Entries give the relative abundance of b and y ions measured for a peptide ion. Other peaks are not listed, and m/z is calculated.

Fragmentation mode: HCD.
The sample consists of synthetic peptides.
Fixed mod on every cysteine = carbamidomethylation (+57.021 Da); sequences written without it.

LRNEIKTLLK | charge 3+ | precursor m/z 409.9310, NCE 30
BEGIN PEAKS
147.113/0.33 [y1]
187.144/0.21 [y3^2+]
257.143/0.10 [b4^2+]
260.197/0.22 [y2]
270.192/0.04 [b2]
358.257/0.18 [y6^2+]
373.281/0.09 [y3]
384.235/0.11 [b3]
428.256/0.26 [b7^2+]
474.329/0.39 [y4]
484.798/0.30 [b8^2+]
513.278/1.00 [b4]
541.340/0.06 [b9^2+]
602.424/0.23 [y5]
626.362/0.45 [b5]
754.457/0.22 [b6]
END PEAKS

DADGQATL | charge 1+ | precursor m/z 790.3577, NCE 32
BEGIN PEAKS
187.071/1.00 [b2]
233.150/0.23 [y2]
302.098/0.97 [b3]
304.187/0.08 [y3]
359.120/0.53 [b4]
487.178/0.66 [b5]
558.215/0.87 [b6]
659.263/0.20 [b7]
END PEAKS

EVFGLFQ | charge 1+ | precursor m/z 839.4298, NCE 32
BEGIN PEAKS
147.076/0.46 [y1]
229.118/0.27 [b2]
294.145/1.00 [y2]
376.187/0.16 [b3]
433.208/0.51 [b4]
546.292/0.24 [b5]
611.319/0.14 [y5]
END PEAKS

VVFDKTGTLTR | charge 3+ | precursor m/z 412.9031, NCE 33
BEGIN PEAKS
175.119/0.09 [y1]
199.144/0.16 [b2]
276.167/0.06 [y2]
388.735/0.31 [y7^2+]
389.251/0.09 [y3]
446.248/0.20 [y8^2+]
490.298/0.07 [y4]
519.783/0.38 [y9^2+]
547.320/0.61 [y5]
569.317/0.08 [y10^2+]
648.367/1.00 [y6]
690.382/0.08 [b6]
776.462/0.24 [y7]
891.489/0.22 [y8]
1038.558/0.02 [y9]
END PEAKS

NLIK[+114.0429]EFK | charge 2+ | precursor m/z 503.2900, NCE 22
BEGIN PEAKS
147.113/0.08 [y1]
228.134/0.53 [b2]
294.181/0.13 [y2]
341.218/0.24 [b3]
389.727/0.10 [y5^2+]
423.224/0.09 [y3]
446.269/0.22 [y6^2+]
583.356/0.03 [b4]
665.362/0.62 [y4]
712.399/0.05 [b5]
778.446/1.00 [y5]
859.467/0.05 [b6]
891.530/0.04 [y6]
END PEAKS

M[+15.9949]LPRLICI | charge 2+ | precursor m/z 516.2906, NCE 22
BEGIN PEAKS
132.102/0.10 [y1]
261.127/0.35 [b2]
292.133/0.53 [y2]
314.186/0.03 [b5^2+]
370.728/0.05 [b6^2+]
386.231/0.05 [y6^2+]
450.743/0.45 [b7^2+]
514.281/0.02 [b4]
627.365/0.08 [b5]
674.402/0.01 [y5]
740.449/0.59 [b6]
771.455/1.00 [y6]
884.539/0.02 [y7]
900.479/0.17 [b7]
END PEAKS

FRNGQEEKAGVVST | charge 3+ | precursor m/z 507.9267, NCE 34
BEGIN PEAKS
120.066/1.00 [y1]
207.098/0.64 [y2]
302.154/0.02 [b5^2+]
304.177/0.11 [b2]
366.675/0.02 [b6^2+]
418.220/0.06 [b3]
431.196/0.01 [b7^2+]
475.241/0.07 [b4]
495.244/0.11 [b8^2+]
530.762/0.20 [b9^2+]
559.273/0.39 [b10^2+]
603.300/0.28 [b5]
608.807/0.40 [b11^2+]
609.802/0.05 [y12^2+]
658.341/0.15 [b12^2+]
661.388/0.01 [y7]
687.852/0.01 [y13^2+]
701.857/0.03 [b13^2+]
732.342/0.28 [b6]
861.385/0.58 [b7]
989.480/0.20 [b8]
1060.517/0.05 [b9]
1117.538/0.02 [b10]
1216.607/0.02 [b11]
END PEAKS

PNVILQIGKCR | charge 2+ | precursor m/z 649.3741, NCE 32
BEGIN PEAKS
175.119/0.14 [y1]
212.103/0.95 [b2]
311.171/1.00 [b3]
335.150/0.06 [y2]
381.208/0.01 [y6^2+]
424.255/0.29 [b4]
437.750/0.02 [y7^2+]
463.245/0.05 [y3]
494.292/0.04 [y8^2+]
520.266/0.31 [y4]
537.340/0.09 [b5]
543.826/0.09 [y9^2+]
600.848/0.12 [y10^2+]
633.350/0.31 [y5]
665.398/0.08 [b6]
761.409/0.45 [y6]
778.482/0.02 [b7]
874.493/0.72 [y7]
987.577/0.49 [y8]
1086.645/0.18 [y9]
1200.688/0.09 [y10]
END PEAKS

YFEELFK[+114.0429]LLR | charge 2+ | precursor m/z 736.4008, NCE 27
BEGIN PEAKS
175.119/0.29 [y1]
288.203/0.23 [y2]
311.139/0.53 [b2]
395.750/0.02 [y5^2+]
401.287/0.28 [y3]
440.182/0.24 [b3]
452.292/0.02 [y6^2+]
516.814/0.02 [y7^2+]
569.224/0.28 [b4]
581.335/0.22 [y8^2+]
643.425/0.41 [y4]
654.869/0.24 [y9^2+]
682.308/0.17 [b5]
790.493/0.87 [y5]
829.377/0.07 [b6]
903.577/0.52 [y6]
1032.620/0.56 [y7]
1071.515/0.11 [b7]
1161.663/1.00 [y8]
1184.599/0.10 [b8]
1297.683/0.13 [b9]
1308.731/0.08 [y9]
END PEAKS

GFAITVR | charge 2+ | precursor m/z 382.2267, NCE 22
BEGIN PEAKS
175.119/0.02 [y1]
205.097/0.33 [b2]
274.187/0.03 [y2]
276.134/0.18 [b3]
280.182/0.02 [y5^2+]
353.716/0.02 [y6^2+]
375.235/0.32 [y3]
488.319/0.40 [y4]
559.356/1.00 [y5]
END PEAKS